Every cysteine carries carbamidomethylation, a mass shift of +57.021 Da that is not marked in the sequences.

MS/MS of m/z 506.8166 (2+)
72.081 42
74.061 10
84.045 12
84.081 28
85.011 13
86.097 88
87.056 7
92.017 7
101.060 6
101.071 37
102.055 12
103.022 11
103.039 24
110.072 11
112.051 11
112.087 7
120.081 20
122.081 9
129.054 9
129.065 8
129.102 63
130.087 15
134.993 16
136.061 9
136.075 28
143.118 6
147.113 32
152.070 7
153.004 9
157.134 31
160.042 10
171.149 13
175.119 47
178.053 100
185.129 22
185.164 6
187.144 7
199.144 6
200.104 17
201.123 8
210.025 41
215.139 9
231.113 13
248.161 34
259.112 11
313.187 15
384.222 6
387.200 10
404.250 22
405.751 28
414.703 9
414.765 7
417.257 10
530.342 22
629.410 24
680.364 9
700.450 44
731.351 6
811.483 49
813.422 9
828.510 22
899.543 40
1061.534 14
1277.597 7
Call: IAQAVLNKR - 99%
PTMs: none
Chemical formula: C44H81N15O12
Explained intensity: 43%
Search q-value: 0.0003
Source protein: Glycerol-3-phosphate O-acyltransferase 1 (SCT1, P32784)
Protein's organism: Saccharomyces cerevisiae
Peak identities: 72.081 imm(V); 84.045 imm(Q-17); 84.081 imm(K-17); 86.097 imm(L/I); 87.056 imm(N); 101.071 imm(Q); 112.087 imm(R-17); 157.134 a2; 175.119 y1; 185.129 b2; 313.187 b3; 384.222 b4; 417.257 y3; 530.342 y4; 629.410 y5; 700.450 y6; 811.483 y7-17; 828.510 y7; 899.543 y8

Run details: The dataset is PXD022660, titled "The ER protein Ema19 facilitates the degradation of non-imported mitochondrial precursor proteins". The study covers Chlamydomonas reinhardtii and Saccharomyces cerevisiae. The sample: material: cell lysate; medium: full medium with 2% glucose; extract: GFP-Trap co-immunoprecipitation, on-bead tryptic digest. Digestion of the proteins employed trypsin. The spectra were recorded on Q Exactive HF. Multiply charged fragments may be listed at their singly charged m/z, since the data were charge-deconvoluted.